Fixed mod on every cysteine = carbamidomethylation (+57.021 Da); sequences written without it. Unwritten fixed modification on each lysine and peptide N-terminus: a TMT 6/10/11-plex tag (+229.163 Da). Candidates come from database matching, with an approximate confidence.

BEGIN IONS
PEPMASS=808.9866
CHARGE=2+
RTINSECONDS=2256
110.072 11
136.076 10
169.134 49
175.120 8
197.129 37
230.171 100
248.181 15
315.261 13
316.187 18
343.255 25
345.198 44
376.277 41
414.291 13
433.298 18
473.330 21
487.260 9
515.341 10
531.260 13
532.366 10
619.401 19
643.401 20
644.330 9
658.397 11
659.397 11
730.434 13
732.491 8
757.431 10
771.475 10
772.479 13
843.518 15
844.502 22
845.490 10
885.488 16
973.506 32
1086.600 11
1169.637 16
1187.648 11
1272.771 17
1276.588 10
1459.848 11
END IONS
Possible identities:
1. N[Deamidated]GEILQISVGK | 99%
Modified residues: deamidation on N1
Calculated monoisotopic mass: 1615.9551 Da
Mass error: +2.2 ppm
From protein: Thioredoxin-related transmembrane protein 4 (TMX4, Q9H1E5)
Species: Homo sapiens
Observed mass: 1615.959 Da
Stretches of unproven order: G2-E3
Explained peaks: 230.171 (tag ion) | 345.198 (b1) | 376.277 (y1) | 433.298 (y2) | 515.341 (y3-17) | 531.260 (b3) | 532.366 (y3) | 619.401 (y4) | 732.491 (y5) | 757.431 (b5) | 843.518 (y6-17) | 885.488 (b6) | 1272.771 (y10)

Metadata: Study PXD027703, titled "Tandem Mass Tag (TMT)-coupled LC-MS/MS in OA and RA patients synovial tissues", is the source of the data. Sample source (organism): Homo sapiens. The sample: run type: fraction series; material: synovial tissue; mixed groups: rheumatoid arthritis pools and osteoarthritis pools; extract: high pH reversed-phase peptide fraction. Digestion protease: trypsin. The mass spectrometer used was Q Exactive, with HCD as the fragmentation method.